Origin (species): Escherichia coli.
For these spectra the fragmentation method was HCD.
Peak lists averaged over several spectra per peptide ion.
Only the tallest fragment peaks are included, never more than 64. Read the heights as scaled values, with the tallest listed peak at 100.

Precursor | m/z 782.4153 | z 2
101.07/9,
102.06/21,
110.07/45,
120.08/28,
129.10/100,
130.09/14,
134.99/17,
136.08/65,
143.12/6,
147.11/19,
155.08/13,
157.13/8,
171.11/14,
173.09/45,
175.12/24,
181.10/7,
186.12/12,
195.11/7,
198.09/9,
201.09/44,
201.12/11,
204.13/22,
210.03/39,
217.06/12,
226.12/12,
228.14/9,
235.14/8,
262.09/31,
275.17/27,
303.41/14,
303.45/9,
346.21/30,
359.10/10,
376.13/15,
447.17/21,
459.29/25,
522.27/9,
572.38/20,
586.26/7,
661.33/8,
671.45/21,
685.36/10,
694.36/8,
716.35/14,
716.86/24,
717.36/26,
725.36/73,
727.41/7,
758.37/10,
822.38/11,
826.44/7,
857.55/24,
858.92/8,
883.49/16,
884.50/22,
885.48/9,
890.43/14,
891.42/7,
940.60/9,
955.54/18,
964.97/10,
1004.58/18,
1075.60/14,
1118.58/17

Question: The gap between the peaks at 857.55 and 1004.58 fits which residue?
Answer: The spacing comes out at 147.03. That corresponds to methionine (M) with oxidation, residue mass 147.04.

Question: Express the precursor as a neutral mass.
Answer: Computed: 1562.816 Da. Method: (m/z − 1.00728) × 2.

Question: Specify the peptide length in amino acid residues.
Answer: It contains 15 residues.

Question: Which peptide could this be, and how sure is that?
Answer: M[Oxidation]LNNAM[Oxidation]SVVILAAGK
Probability correct: 99%

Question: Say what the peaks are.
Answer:
| m/z | ion |
|---|---|
| 129.10 | y1-H2O |
| 130.09 | y1-NH3 |
| 147.11 | y1 |
| 186.12 | y2-H2O |
| 204.13 | y2 |
| 275.17 | y3 |
| 346.21 | y4 |
| 459.29 | y5 |
| 572.38 | y6 |
| 671.45 | y7 |
| 857.55 | y9 |
| 940.60 | y10-CH4SO |
| 1004.58 | y10 |

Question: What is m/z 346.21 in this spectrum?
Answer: The m/z 346.21 peak is y4, meaning the last 4 residues (AAGK), charge 1+.

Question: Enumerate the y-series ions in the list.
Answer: y1, y2, y3, y4, y5, y6, y7, y9 and y10.